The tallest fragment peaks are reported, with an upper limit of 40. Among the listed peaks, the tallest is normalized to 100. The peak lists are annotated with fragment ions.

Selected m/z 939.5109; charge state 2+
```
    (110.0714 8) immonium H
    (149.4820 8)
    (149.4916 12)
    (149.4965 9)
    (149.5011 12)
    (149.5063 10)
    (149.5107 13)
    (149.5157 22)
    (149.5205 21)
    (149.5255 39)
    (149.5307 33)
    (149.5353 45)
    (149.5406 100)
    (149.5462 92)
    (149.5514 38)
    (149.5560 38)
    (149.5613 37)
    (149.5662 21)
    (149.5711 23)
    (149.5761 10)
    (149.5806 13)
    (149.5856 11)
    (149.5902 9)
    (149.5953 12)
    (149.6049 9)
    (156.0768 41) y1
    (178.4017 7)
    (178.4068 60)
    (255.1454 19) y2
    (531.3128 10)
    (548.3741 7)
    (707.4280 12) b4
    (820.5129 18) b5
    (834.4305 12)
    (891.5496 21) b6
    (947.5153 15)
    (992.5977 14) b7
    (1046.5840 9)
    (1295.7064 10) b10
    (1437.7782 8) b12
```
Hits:
* [TMTpro]-TLSTIATSTDAASVVH: 0.99
Intensity explained: 17% | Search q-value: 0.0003 | Species: Homo sapiens | Precursor neutral mass: 1877.007 Da

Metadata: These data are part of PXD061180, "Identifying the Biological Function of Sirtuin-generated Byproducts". Material from Homo sapiens was analysed. Experimental condition: strain: HCT116; material: cell lysate; extract: soluble fraction after 48-58 °C heat gradient; multiplexed treatments: water control, O-acetyl-ADP-ribose, ADP-ribose, nicotinamide, NAD, AMP (1 mM each). Proteins were digested with trypsin. Fragmentation was carried out by HCD, with Orbitrap Fusion Lumos as the instrument.